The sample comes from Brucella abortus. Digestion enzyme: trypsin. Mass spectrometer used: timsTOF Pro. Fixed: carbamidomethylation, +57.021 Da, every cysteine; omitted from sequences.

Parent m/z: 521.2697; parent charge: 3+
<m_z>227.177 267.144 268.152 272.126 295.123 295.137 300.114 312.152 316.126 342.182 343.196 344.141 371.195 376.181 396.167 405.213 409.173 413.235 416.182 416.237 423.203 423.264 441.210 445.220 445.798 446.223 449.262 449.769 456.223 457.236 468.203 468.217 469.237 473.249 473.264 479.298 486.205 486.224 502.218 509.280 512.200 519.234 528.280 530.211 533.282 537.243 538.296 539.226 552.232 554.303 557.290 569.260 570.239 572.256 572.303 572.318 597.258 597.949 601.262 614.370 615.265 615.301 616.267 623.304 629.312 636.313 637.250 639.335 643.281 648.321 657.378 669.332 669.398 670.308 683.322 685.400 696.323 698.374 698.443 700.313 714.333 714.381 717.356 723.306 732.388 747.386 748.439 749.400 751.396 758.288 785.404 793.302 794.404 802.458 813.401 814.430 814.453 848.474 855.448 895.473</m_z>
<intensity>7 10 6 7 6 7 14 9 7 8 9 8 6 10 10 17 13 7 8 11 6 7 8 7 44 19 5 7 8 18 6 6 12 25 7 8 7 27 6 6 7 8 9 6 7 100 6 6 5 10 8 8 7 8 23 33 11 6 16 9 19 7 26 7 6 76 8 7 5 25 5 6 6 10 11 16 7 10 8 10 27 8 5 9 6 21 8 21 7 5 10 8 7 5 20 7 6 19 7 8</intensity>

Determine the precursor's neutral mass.
1560.787 Da, i.e. (m/z − 1.00728) × 3.

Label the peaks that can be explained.
y(3) +M[+15.9949]TR (423.20), y(5) +GG (537.24), y(6) +V (636.31), y(7) +L (749.40), y(8) +V (848.47), b(4) (371.20), b(5) +D (486.22), b(6) +E (615.27), b(7) +V (714.33), b(8) +V (813.40), y(5)-CH4SO (473.25), y(5)-H2O (519.23), y(6)-CH4SO (572.32), y(7)-CH4SO (685.40), b(5)-H2O (468.20), b(6)-H2O (597.26), b(7)-H2O (696.32), a(4) (343.20), a(8) (785.40)

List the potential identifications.
AGEIDEVVLVGGM[+15.9949]TR
Probability correct: 0.99
Next best: -

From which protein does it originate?
Chaperone protein DnaK (dnaK, Q57AD7), residues 326 to 340.

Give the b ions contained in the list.
b4, b5, b6, b7 and b8.

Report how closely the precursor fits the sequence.
Calculated m/z: 521.2679; error: +3.5 ppm.